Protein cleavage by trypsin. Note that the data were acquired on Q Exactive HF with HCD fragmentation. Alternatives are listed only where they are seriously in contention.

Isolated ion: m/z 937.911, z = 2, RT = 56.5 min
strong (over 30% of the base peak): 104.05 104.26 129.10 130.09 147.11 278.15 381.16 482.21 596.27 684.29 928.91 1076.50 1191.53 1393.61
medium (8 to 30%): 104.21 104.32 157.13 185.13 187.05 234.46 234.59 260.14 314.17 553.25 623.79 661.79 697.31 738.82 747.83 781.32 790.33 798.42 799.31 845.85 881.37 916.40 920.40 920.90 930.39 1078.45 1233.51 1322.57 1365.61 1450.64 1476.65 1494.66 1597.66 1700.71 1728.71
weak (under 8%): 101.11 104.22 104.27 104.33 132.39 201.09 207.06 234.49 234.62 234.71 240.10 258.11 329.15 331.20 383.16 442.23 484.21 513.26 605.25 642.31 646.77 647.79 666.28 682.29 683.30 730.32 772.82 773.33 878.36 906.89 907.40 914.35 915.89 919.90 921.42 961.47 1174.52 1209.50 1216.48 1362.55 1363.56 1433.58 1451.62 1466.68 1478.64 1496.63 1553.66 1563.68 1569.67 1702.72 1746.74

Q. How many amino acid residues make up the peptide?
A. It has 16 residues.

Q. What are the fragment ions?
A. {"K immonium": 101.11, "M immonium": 104.05, "y1-H2O": 129.10, "y1-NH3": 130.09, "y1": 147.11, "a2": 157.13, "b2": 185.13, "AE internal": 201.09, "EQ-H2O internal": 240.10, "EQ internal": 258.11, "y2-H2O": 260.14, "y2": 278.15, "b3": 314.17, "AEQ internal": 329.15, "y3": 381.16, "b4": 442.23, "y4": 482.21, "b5": 513.26, "y5": 553.25, "b10++": 596.27, "b6": 642.31, "b11++": 661.79, "y6-H2O": 666.28, "y6": 684.29, "b12++": 697.31, "b13-H2O++": 738.82, "b13++": 747.83, "y13-NH3++": 772.82, "y13++": 781.32, "b14-H2O++": 790.33, "b7": 798.42, "y7": 799.31, "y14++": 845.85, "y15++": 881.37, "y8": 914.35, "parent-H2O++": 928.91, "b8": 961.47, "b9": 1076.50, "b10": 1191.53, "y10-NH3": 1216.48, "y10": 1233.51, "b11": 1322.57, "y11": 1362.55, "y11 isotope": 1363.56, "a12": 1365.61, "b12": 1393.61, "y12": 1433.58, "b13-H2O": 1476.65, "b13": 1494.66, "a14": 1569.67, "b14": 1597.66, "a15": 1700.71, "b15": 1728.71}

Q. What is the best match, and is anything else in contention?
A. LAEQAERYDDMATCMK
Posterior probability: 99%
Other candidates: nothing close

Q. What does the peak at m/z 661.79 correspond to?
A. m/z 661.79 = b11++; the first 11 residues (LAEQAERYDDM), charge 2+.

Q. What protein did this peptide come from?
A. 14-3-3 protein theta (Ywhaq, P68254), residues 12 to 27.

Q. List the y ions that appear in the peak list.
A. y1, y2, y3, y4, y5, y6, y7, y8, y10, y11, y12, y13, y14 and y15.